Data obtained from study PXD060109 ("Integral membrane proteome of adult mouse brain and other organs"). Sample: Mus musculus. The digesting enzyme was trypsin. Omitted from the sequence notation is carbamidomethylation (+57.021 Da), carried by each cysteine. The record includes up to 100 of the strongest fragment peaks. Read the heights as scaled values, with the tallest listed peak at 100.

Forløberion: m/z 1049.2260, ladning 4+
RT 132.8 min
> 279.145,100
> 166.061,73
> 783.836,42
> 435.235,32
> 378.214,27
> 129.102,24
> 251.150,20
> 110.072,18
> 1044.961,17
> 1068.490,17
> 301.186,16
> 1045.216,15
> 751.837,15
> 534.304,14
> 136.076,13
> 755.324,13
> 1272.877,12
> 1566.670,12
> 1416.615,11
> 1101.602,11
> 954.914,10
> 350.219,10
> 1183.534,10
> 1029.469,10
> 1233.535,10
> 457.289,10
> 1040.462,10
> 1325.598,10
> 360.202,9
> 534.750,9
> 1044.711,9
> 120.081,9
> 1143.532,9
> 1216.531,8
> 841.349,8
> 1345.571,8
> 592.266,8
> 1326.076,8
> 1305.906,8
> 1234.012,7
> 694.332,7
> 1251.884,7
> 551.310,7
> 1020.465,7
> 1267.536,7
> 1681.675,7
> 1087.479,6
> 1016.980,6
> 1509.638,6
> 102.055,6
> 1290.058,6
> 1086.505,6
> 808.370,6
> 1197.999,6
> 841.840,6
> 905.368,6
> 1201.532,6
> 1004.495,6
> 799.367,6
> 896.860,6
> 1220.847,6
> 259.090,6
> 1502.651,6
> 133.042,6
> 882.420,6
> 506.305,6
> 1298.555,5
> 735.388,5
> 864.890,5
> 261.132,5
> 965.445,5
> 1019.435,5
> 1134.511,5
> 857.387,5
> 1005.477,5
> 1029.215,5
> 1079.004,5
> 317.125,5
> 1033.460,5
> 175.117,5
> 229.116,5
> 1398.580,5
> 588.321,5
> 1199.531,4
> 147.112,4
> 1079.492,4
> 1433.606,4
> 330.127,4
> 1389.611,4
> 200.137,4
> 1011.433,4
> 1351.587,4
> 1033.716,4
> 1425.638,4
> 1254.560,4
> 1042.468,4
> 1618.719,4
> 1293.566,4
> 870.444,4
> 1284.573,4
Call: (+27.99)-HLVGVCYTEEEAKALAEEVEVQDGPNDDGEM(+15.99)FMRPGK, good, 85%
Formula: C177H273N47O65S3; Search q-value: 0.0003; Precursor neutral mass: 4192.875 Da; Order not fixed by the main ion series: P25-N26, G29-E30, P35-G36
Fragment ions: 147.11 is y(1)+, 301.19 is y(3)+, 457.29 is y(4)+, 588.32 is y(5)+, 735.39 is y(6)+, 882.42 is y(7)+, 1068.49 is y(9)+, 534.75 is y(9)++, 1183.53 is y(10)+, 592.27 is y(10)++, 1298.56 is y(11)+, 1509.64 is y(13)+, 755.32 is y(13)++, 1566.67 is y(14)+, 783.84 is y(14)++, 1681.68 is y(15)+, 841.35 is y(15)++, 905.37 is y(16)++, 954.91 is y(17)++, 1019.44 is y(18)++, 1198.00 is y(21)++, 1233.54 is y(22)++, 1290.06 is y(23)++, 1325.60 is y(24)++, 1618.72 is y(29)++, 1079.49 is y(29)+++, 1220.85 is y(32)+++, 1272.88 is y(34)+++, 1305.91 is y(35)+++, 166.06 is b(1)+, 279.15 is b(2)+, 378.21 is b(3)+, 435.24 is b(4)+, 534.30 is b(5)+, 694.33 is b(6)+, 857.39 is b(7)+, 1087.48 is b(9)+, 1216.53 is b(10)+, 1345.57 is b(11)+, 1416.62 is b(12)+, 808.37 is b(14)++, 1029.47 is b(18)++, 1079.00 is b(19)++, 1143.53 is b(20)++, 129.10 is y(1)-H2O+, 1004.50 is y(9)-CH4SO+, 751.84 is y(14)-CH4SO++, 896.86 is y(16)-NH3++, 1201.53 is y(22)-CH4SO++, 261.13 is b(2)-H2O+, 360.20 is b(3)-H2O+, 1398.58 is b(12)-H2O+, 799.37 is b(14)-H2O++, 1020.47 is b(18)-H2O++, 1134.51 is b(20)-H2O++, 251.15 is a(2)+, 350.22 is a(3)+, 506.31 is a(5)+, 1044.71 is p-H2O++++, 1044.96 is p-NH3++++, 200.14 is internal-AK, 229.12 is internal-EV, 259.09 is internal-EE, 317.13 is internal-GVC, 330.13 is internal-EEA, 102.06 is imm. E, 110.07 is imm. H, 120.08 is imm. F, 133.04 is imm. C(cam), 136.08 is imm. Y, 1045.22 is p-NH3++++ isotope